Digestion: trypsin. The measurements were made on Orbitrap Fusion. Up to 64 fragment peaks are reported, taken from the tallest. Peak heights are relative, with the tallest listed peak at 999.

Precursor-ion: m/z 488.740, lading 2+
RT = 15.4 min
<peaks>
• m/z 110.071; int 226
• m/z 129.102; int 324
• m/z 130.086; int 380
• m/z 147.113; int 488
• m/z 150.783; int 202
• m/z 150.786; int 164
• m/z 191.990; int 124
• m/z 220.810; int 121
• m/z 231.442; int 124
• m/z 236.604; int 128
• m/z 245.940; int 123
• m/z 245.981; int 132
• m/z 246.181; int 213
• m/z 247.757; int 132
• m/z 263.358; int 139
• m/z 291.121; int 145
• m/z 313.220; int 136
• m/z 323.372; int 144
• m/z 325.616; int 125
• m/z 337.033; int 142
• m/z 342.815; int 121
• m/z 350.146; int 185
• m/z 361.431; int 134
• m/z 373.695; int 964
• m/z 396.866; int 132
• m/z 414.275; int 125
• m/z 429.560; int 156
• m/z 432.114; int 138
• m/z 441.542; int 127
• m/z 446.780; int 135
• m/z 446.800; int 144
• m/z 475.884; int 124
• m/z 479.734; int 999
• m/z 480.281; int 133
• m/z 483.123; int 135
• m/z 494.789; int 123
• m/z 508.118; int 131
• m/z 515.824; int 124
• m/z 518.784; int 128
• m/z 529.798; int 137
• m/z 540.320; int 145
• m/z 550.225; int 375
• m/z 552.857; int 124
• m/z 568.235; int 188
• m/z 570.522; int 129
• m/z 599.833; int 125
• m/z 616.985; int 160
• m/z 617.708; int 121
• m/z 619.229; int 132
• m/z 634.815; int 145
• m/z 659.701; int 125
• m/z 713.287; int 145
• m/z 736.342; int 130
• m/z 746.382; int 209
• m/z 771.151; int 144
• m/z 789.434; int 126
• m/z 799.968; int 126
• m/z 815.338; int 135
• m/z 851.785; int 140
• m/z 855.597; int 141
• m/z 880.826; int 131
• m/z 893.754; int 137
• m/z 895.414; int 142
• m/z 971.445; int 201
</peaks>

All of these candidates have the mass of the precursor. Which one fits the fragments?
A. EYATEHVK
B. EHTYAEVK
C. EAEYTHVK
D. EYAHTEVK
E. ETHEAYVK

The answer is ETHEAYVK, option E. How many b and y ions does each candidate match? 2 for A, 2 for B, 2 for C, 2 for D and 6 for E.

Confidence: confident, 99%
Explained peaks: 110.071 is immonium H | 129.102 is y1-H2O | 130.086 is y1-NH3 | 147.113 is y1 | 246.181 is y2 | 350.146 is b3-H2O | 373.695 is y6++ | 479.734 is parent-H2O++ | 480.281 is y4 | 550.225 is b5-H2O | 568.235 is b5 | 713.287 is b6-H2O | 746.382 is y6